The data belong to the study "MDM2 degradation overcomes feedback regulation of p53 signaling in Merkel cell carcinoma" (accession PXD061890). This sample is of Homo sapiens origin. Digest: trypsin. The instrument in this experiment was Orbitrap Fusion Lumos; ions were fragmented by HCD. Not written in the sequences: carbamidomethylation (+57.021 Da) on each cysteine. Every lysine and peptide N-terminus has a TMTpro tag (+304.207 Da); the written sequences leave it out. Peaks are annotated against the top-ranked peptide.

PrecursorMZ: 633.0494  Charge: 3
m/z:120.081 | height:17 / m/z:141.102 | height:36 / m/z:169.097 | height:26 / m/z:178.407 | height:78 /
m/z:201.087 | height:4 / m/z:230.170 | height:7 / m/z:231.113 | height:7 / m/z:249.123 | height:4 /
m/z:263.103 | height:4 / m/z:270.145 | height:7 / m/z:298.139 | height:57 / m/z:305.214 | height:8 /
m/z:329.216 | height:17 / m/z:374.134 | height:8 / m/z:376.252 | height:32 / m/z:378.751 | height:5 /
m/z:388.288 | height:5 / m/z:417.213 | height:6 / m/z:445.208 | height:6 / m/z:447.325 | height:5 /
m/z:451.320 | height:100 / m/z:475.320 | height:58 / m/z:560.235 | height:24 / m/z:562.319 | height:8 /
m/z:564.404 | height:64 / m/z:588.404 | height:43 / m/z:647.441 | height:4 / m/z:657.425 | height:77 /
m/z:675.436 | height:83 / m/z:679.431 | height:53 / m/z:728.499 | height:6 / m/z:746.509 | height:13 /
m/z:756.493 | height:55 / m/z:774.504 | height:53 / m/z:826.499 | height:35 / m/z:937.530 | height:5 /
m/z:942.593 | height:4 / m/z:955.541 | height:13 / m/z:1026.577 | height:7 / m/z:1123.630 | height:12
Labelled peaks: imm(F) = 120.081; PA-CO internal = 141.102; PA internal = 169.097; AE internal = 201.087; FD internal = 263.103; PAE internal = 298.139; whole tag = 305.214; b1+ = 376.252; PAEF internal = 445.208; a2+ = 447.325; y1+ = 451.320; b2+ = 475.320; PAEFD internal = 560.235; y7++ = 562.319; y2+ = 564.404; b3+ = 588.404; a4+ = 647.441; b4-H2O+ = 657.425; b4+ = 675.436; y3+ = 679.431; a5+ = 746.509; b5-H2O+ = 756.493; b5+ = 774.504; y4+ = 826.499; y5-H2O+ = 937.530; b7+ = 942.593; y5+ = 955.541; y6+ = 1026.577; y7+ = 1123.630
Putative peptide: AVISVPAEFDLK, 99%
Modified residues: only the fixed ones
Elemental formula: C76[13C]14H147N15[15N]4O24
Matched intensity: 86%
Backbone bonds with an ion: 11 of 11
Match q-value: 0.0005
Source protein: Heat shock 70 kDa protein 13 (HSPA13, P48723)
Organism: Homo sapiens
Residues the ladder does not order: none